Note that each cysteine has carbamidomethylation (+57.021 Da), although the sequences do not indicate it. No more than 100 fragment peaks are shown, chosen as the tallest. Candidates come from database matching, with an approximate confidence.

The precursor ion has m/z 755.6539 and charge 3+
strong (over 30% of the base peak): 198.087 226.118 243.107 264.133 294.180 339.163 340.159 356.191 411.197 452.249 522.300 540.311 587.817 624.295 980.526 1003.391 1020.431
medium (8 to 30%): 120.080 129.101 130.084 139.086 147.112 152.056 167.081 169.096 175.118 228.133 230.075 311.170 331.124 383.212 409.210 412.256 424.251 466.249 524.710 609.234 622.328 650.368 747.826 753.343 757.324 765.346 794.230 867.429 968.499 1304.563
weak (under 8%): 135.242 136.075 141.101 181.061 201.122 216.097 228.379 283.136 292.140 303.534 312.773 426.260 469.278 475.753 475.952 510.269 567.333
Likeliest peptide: QNLLAPQNAVS[Phospho]S[Phospho]EETNDFK (prob. 98%)
Calculated monoisotopic mass: 2263.9399 Da; Error: -0.0 ppm; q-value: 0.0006; Order not shown by the fragments: Q1-N2, P6-E13, T15-N16
Fragment annotation: 294.180 -> y2 | 339.163 -> b3-NH3 | 411.197 -> internal APQN | 522.300 -> b5-H2O | 340.159 -> internal PQN | 540.311 -> b5 | 243.107 -> b2 | 356.191 -> b3 | 452.249 -> b4-NH3 | 624.295 -> y5 | 129.101 -> y1-H2O | 147.112 -> y1 | 609.234 -> y10-H3PO4²⁺ | 753.343 -> y6 | 120.080 -> imm. F | 331.124 -> internal TND | 409.210 -> y3 | 412.256 -> internal NLLA | 130.084 -> y1-NH3 | 469.278 -> b4 | 510.269 -> internal PQNAV

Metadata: The sample was prepared from Homo sapiens. The sample: material: cancer cell line. The digest was prepared with trypsin. Spectra were acquired on Q Exactive Plus.